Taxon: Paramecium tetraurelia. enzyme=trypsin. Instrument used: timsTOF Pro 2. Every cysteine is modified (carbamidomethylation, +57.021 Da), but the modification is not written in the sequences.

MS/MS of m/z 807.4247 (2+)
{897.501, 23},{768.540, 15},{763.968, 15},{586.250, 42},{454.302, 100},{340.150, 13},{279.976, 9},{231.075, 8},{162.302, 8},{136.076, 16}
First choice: [Gln->pyro-Glu]-QEVYTLSQIDPPIK, tentative
Observed mass: 1612.835 Da
Annotated peaks: 454.30 = y4, 897.50 = y8, 340.15 = b3, 586.25 = b5-H2O, 136.08 = imm. Y